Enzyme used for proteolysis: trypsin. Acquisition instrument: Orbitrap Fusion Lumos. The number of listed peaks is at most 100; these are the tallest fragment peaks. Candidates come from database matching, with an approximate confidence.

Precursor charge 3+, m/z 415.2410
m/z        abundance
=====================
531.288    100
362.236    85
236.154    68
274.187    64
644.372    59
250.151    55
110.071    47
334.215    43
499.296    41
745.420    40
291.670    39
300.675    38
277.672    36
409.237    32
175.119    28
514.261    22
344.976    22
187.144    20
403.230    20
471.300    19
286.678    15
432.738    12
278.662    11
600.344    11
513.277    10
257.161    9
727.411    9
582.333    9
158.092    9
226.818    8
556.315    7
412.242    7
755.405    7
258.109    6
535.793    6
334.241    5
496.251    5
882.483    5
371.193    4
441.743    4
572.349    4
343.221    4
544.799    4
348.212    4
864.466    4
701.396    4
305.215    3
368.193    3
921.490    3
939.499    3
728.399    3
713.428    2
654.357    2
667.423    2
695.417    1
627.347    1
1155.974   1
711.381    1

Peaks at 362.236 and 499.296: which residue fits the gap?
The residue matching the gap of 137.060 is histidine (H), residue mass 137.059.

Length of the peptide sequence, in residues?
A total of 8 residues.

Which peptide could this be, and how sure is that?
(tmtpro)-GHTIQEVR (very high, 99%)

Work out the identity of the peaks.
H immonium: 110.07
y1-NH3: 158.09
y1: 175.12
b2^2+: 250.15
y2-NH3: 257.16
internal QE: 258.11
y2: 274.19
b3-H2O^2+: 291.67
b3^2+: 300.68
cleaved tag: 305.22
a1: 334.24
b4-H2O^2+: 348.21
b1: 362.24
internal IQE: 371.19
y3: 403.23
p-H2O^3+: 409.24
b5-H2O^2+: 412.24
y7-H2O^2+: 432.74
y7^2+: 441.74
a2: 471.30
b2: 499.30
y4-H2O: 513.28
y4-NH3: 514.26
y4: 531.29
a3: 572.35
b3-H2O: 582.33
b3: 600.34
y5-NH3: 627.35
y5: 644.37
b4-H2O: 695.42
b4: 713.43
y6-H2O: 727.41
y6-NH3: 728.40
y6: 745.42
y7-H2O: 864.47
y7: 882.48

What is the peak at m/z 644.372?
mz=644.372; ion=y5; description=the last 5 residues (IQEVR), charge 1+